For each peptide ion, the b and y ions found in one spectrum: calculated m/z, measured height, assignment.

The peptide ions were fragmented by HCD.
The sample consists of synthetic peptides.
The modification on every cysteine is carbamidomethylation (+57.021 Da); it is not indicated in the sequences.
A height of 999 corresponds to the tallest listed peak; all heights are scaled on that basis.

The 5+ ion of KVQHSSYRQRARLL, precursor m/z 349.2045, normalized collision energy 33
132.102, int 82 "y1"
228.171, int 49 "b2"
245.186, int 33 "y2"
314.716, int 16 "y5++"
356.229, int 16 "b3"
378.746, int 82 "y6++"
388.232, int 180 "y9+++"
401.287, int 33 "y3"
417.242, int 999 "y10+++"
424.230, int 65 "b10+++"
447.909, int 33 "b11+++"
462.929, int 966 "y11+++"
472.324, int 82 "y4"
499.943, int 852 "b12+++"
505.615, int 344 "y12+++"
581.844, int 65 "y9++"
625.360, int 197 "y10++"
693.889, int 16 "y11++"

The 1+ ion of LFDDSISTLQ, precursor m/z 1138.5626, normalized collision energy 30
147.076, int 480 "y1"
260.160, int 460 "y2"
261.160, int 420 "b2"
361.208, int 130 "y3"
376.187, int 380 "b3"
448.240, int 160 "y4"
491.214, int 659 "b4"
578.246, int 999 "b5"
691.330, int 420 "b6"
778.362, int 160 "b7"
879.409, int 150 "b8"

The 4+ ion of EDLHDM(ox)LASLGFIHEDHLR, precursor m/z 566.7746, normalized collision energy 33
175.119, int 150 "y1"
288.203, int 60 "y2"
379.145, int 60 "b6++"
403.699, int 519 "y6++"
412.888, int 10 "y10+++"
425.262, int 360 "y3"
435.687, int 30 "b7++"
460.241, int 220 "y7++"
495.220, int 30 "b4"
533.775, int 130 "y8++"
540.289, int 160 "y4"
562.286, int 999 "y9++"
618.828, int 340 "y10++"
636.312, int 50 "y16+++"
662.344, int 999 "y11++"
669.331, int 420 "y5"
697.862, int 250 "y12++"
712.349, int 10 "y18+++"
754.404, int 30 "y13++"
757.282, int 260 "b6"
806.390, int 789 "y6"
870.366, int 140 "b7"
919.474, int 210 "y7"
941.403, int 30 "b8"
1028.435, int 10 "b9"
1066.543, int 30 "y8"
1123.564, int 150 "y9"

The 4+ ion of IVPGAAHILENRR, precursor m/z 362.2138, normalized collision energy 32
175.119, int 240 "y1"
213.160, int 120 "b2"
223.135, int 100 "y3++"
287.656, int 10 "y4++"
313.182, int 80 "y7+++"
336.861, int 40 "y8+++"
344.198, int 100 "y5++"
360.540, int 20 "y9+++"
379.548, int 40 "y10+++"
400.741, int 150 "y6++"
411.899, int 80 "y11+++"
445.263, int 50 "y3"
469.270, int 190 "y7++"
504.789, int 190 "y8++"
540.307, int 180 "y9++"
568.818, int 999 "y10++"
574.306, int 40 "y4"
617.344, int 30 "y11++"
687.390, int 70 "y5"
800.474, int 40 "y6"